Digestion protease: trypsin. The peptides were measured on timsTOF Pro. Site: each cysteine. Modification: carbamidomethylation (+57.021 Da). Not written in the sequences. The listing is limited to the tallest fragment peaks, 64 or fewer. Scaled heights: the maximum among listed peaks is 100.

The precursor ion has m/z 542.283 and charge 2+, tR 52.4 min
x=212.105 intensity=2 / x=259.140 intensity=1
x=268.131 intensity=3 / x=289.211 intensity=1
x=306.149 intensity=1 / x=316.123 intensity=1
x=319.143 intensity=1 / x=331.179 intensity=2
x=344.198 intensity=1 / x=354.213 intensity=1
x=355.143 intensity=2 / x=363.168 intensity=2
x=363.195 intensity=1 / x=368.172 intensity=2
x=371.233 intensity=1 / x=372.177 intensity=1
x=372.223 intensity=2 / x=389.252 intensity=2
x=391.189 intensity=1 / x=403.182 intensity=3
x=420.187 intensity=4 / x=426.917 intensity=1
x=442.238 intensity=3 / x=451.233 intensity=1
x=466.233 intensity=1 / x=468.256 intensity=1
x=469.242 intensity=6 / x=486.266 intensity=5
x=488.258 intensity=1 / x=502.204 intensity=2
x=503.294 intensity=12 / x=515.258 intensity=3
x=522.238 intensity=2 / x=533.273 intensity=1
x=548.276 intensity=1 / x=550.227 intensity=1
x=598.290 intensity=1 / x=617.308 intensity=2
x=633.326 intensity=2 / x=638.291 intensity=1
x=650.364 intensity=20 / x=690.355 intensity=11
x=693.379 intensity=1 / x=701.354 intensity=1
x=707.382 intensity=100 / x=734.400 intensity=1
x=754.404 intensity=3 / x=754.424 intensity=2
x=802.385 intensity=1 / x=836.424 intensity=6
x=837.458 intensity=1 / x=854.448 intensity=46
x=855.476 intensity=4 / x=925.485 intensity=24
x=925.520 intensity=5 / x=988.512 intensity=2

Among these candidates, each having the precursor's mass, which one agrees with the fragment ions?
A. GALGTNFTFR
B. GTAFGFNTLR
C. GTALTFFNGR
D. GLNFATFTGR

B, GTAFGFNTLR.

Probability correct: 99%
Peak annotations:
212.105  b3-H2O+
363.168  int. FNT
372.223  y3-NH3+
389.252  y3+
420.187  int. GFNT
486.266  y4-NH3+
503.294  y4+
533.273  precursor-H2O++
633.326  y5-NH3+
650.364  y5+
690.355  y6-NH3+
707.382  y6+
854.448  y7+
925.485  y8+